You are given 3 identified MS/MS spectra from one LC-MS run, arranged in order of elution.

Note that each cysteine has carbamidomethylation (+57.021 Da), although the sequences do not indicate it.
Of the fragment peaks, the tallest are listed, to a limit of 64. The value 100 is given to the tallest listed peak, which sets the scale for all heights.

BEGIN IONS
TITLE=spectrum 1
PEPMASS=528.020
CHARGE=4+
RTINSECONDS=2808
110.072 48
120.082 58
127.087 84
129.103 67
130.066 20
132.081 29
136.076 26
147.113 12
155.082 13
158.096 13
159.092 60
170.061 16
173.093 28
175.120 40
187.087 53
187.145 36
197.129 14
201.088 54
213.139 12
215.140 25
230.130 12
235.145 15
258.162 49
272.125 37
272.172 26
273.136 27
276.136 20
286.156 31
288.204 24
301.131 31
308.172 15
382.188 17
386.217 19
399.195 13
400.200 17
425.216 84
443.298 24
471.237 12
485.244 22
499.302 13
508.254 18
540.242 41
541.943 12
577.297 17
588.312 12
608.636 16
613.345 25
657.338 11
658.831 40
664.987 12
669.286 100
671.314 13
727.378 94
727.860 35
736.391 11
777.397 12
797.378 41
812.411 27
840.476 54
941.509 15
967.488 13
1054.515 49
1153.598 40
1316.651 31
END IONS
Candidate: VWAEAVHYVSGLKEDYSR (90%)
Fragment matches:
mz,ion
110.072,H immonium
136.076,Y immonium
159.092,W immonium
173.093,internal AE-CO
175.120,y1
201.088,internal AE
258.162,a2
272.125,internal AEA
273.136,internal HY-CO
286.156,b2
301.131,internal HY
308.172,internal AVH
399.195,y6 2+
400.200,internal VHY
425.216,y3
471.237,internal AVHY
485.244,y12 3+
540.242,y4
541.943,y14 3+
577.297,y10 2+
608.636,y16 3+
658.831,y11 2+
669.286,y5
797.378,y6
812.411,y14 2+
967.488,y8
1054.515,y9
1153.598,y10
1316.651,y11

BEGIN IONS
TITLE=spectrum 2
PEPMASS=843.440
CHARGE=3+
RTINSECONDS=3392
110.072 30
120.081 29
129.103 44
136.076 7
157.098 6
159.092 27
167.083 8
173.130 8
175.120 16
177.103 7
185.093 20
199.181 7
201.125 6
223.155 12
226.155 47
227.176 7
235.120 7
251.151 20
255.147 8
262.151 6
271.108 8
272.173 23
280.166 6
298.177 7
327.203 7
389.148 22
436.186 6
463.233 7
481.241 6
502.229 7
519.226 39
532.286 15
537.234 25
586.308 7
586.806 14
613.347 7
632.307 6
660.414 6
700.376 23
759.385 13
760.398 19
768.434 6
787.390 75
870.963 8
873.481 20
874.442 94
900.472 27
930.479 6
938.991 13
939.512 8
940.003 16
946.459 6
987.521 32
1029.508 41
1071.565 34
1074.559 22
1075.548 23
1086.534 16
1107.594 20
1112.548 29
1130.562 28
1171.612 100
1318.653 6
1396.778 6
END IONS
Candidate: (+42.01)-FTFTLHLETPKPSISSSNLNPR (90%)
Fragment matches:
mz,ion
110.072,H immonium
120.081,F immonium
175.120,y1
255.147,y2-NH3
272.173,y2
280.166,internal PSI-H2O
298.177,internal PSI
327.203,internal TPK
481.241,internal HLET
586.308,y11 2+
613.347,y5
700.376,y6
874.442,y8
930.479,y17-NH3 2+
938.991,y17 2+
987.521,y9
1074.559,y10
1171.612,y11
1396.778,y13

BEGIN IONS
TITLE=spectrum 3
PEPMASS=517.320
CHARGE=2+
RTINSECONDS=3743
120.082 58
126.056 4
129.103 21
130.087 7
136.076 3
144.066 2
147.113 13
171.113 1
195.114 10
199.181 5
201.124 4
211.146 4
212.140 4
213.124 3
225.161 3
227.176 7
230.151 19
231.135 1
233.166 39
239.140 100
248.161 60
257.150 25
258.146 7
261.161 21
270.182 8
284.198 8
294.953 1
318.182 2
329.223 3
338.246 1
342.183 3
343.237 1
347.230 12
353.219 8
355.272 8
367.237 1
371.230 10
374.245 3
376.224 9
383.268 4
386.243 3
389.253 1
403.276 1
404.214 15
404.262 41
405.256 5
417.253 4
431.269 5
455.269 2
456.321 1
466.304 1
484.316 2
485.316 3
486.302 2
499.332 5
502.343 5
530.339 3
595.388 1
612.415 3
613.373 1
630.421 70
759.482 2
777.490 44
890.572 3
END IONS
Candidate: (+42.01)-TLFLLGVTK (99%)
Fragment matches:
mz,ion
120.082,F immonium
129.103,y1-H2O
130.087,y1-NH3
144.066,b1
147.113,y1
171.113,internal LG
199.181,internal LL-CO
201.124,internal VT
227.176,internal LL
230.151,y2-H2O
231.135,y2-NH3
233.166,internal LF-CO
239.140,b2-H2O
248.161,y2
257.150,b2
258.146,internal GVT
261.161,internal LF
270.182,internal LGV
284.198,internal LLG
329.223,y3-H2O
347.230,y3
371.230,internal LGVT
374.245,internal LFL
376.224,a3
383.268,internal LLGV
386.243,y4-H2O
389.253,y7 2+
431.269,internal FLLG
612.415,y6-H2O
630.421,y6
759.482,y7-H2O
777.490,y7
890.572,y8

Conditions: The sample originates from Homo sapiens. Proteolysis: trypsin. Fragmentation type: HCD.